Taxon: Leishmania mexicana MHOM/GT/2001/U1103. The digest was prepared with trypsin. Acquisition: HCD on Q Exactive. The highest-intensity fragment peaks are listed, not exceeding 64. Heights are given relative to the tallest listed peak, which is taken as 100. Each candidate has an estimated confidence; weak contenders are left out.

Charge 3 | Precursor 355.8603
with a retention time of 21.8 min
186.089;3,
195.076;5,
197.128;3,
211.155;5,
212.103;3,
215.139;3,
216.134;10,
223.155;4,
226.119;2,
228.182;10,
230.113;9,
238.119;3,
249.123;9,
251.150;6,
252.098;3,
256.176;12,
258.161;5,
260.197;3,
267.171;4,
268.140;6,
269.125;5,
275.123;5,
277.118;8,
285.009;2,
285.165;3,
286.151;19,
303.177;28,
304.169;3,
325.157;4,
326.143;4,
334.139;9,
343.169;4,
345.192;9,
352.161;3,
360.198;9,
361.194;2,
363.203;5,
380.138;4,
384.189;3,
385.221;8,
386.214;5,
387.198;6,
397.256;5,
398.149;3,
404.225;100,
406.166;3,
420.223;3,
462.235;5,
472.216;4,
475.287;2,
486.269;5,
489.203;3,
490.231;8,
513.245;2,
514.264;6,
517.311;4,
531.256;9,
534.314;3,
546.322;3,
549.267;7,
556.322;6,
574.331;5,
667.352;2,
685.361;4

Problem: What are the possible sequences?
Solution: SKFEGITQR (confident)

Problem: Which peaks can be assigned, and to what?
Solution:
internal IT-H2O 197.128
internal TQ-H2O 212.103
internal IT 215.139
b2 216.134
internal TQ 230.113
internal FE-CO 249.123
internal FE 277.118
y2-H2O 285.165
y2-NH3 286.151
y2 303.177
internal FEG 334.139
b3-H2O 345.192
b3 363.203
y3-H2O 386.214
y3-NH3 387.198
y3 404.225
internal KFEG 462.235
y4 517.311
b5-H2O 531.256
b5 549.267
y5-H2O 556.322
y5 574.331
y6-H2O 685.361

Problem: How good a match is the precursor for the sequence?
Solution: Theoretical m/z 355.8611; mass error -2.2 ppm.

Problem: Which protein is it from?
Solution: Heat shock 70-related protein 1, mitochondrial (LMXM_29_2490, E9B121), residues 323 to 331 (not unique: other genes encoding it, 3).

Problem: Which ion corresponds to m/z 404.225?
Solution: m/z 404.225 corresponds to y3, i.e. the last 3 residues (TQR), charge 1+.

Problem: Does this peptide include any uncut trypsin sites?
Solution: 1: after K2.